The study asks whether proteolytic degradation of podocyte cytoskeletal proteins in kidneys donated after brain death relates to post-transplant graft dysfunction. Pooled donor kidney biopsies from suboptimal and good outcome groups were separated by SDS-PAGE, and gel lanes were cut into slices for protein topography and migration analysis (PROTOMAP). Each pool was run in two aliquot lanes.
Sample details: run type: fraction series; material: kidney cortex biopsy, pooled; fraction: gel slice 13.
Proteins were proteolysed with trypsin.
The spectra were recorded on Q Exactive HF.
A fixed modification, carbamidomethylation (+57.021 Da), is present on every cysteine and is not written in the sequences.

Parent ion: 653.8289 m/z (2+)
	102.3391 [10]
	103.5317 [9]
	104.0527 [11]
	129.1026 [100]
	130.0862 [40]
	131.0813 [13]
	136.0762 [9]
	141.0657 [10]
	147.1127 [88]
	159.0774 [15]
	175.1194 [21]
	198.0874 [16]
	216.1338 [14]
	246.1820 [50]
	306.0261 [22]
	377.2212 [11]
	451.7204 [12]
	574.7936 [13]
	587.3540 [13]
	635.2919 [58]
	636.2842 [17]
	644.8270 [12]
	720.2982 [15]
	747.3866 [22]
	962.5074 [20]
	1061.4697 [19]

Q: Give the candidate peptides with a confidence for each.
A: GTGESKCPLMVK 99%

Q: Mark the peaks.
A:
129.1026 → y1-H2O
147.1127 → y1
246.1820 → y2
130.0862 → y1-NH3
747.3866 → y6
962.5074 → y8
1061.4697 → b10
198.0874 → b3-H2O
720.2982 → b7
159.0774 → b2
216.1338 → int SK
574.7936 → y10 2+
587.3540 → y5
131.0813 → a2
644.8270 → precursor-H2O 2+
377.2212 → y3
104.0527 → imm. M
141.0657 → b2-H2O